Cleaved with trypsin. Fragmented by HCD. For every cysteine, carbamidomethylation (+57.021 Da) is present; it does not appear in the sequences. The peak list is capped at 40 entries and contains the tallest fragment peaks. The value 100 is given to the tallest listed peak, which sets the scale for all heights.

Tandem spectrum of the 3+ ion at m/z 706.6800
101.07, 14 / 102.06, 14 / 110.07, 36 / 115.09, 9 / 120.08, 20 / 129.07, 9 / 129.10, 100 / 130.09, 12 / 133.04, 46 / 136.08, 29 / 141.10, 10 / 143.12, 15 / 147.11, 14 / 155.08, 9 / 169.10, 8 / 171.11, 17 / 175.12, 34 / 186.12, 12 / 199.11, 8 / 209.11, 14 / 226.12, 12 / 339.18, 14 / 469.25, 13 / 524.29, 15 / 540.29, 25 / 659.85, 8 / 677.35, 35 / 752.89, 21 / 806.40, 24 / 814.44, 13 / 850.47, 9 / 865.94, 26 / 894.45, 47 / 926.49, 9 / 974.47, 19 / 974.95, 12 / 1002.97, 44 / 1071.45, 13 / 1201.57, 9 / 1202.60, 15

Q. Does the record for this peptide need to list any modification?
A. None to report.

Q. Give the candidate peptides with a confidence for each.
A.
1. LGCGPEGERDIKEHAFFR - 99%

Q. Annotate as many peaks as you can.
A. {"175.12": "y1", "469.25": "y3", "540.29": "y4", "677.35": "y5", "339.18": "y5^2", "806.40": "y6", "524.29": "y8^2", "659.85": "y10^2", "752.89": "y12^2", "865.94": "y14^2", "894.45": "y15^2", "974.47": "y16^2", "1002.97": "y17^2", "171.11": "b2", "1071.45": "b10", "143.12": "a2", "155.08": "GP internal", "209.11": "HA internal", "102.06": "imm(E)", "110.07": "imm(H)", "120.08": "imm(F)", "133.04": "imm(C(cam))"}